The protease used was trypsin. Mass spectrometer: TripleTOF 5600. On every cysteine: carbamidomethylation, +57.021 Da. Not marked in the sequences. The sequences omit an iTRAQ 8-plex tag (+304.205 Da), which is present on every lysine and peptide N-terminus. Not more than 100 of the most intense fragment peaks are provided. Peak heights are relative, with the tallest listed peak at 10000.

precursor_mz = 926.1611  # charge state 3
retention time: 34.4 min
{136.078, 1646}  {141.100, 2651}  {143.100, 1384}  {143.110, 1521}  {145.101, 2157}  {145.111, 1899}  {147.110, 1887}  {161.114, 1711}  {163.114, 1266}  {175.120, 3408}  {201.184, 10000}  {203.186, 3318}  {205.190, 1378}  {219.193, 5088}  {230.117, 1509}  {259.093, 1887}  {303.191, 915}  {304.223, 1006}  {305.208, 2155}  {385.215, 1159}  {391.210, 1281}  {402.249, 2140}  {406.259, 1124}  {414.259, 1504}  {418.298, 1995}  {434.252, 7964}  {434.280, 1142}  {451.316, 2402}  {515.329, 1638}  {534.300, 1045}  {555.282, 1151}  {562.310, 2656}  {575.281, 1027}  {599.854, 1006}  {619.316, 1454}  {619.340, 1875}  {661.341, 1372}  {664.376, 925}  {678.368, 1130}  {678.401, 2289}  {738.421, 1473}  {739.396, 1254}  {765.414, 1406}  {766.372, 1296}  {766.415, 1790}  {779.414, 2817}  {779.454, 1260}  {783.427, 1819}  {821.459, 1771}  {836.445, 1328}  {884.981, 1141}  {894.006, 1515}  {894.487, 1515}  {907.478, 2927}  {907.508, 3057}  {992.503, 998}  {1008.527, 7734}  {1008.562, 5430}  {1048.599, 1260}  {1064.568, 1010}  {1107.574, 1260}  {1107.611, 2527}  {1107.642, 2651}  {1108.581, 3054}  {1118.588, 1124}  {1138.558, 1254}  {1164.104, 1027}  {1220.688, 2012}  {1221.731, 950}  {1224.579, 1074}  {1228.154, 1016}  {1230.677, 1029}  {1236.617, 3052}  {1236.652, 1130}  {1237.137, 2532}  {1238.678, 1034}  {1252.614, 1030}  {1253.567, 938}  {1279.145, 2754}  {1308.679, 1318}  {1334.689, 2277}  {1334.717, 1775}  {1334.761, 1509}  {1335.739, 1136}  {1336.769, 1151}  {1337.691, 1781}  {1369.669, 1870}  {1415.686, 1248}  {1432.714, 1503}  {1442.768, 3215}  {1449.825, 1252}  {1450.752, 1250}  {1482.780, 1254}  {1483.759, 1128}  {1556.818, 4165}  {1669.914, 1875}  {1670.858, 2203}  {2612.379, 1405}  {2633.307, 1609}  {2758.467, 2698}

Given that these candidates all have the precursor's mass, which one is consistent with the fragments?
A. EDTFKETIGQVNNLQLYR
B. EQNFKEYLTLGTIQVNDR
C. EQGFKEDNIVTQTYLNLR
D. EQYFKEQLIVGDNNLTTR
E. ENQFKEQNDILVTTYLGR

Candidate C. The b and y ions that match come to 2 for A, 3 for B, 20 for C, 3 for D and 2 for E.

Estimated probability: 0.99
Marked peaks: 175.120 (y1); 402.249 (y3); 515.329 (y4); 678.401 (y5); 779.454 (y6); 907.508 (y7); 1008.562 (y8); 1107.611 (y9); 1220.688 (y10); 1334.761 (y11); 434.252 (b1); 562.310 (b2); 619.340 (b3); 766.415 (b4); 599.854 (b5²⁺); 664.376 (b6²⁺); 1442.768 (b7); 1556.818 (b8); 1669.914 (b9); 884.981 (b10²⁺); 385.215 (y3-NH3); 1432.714 (y12-NH3); 1236.652 (b16-NH3²⁺); 406.259 (a1); 136.078 (imm(Y))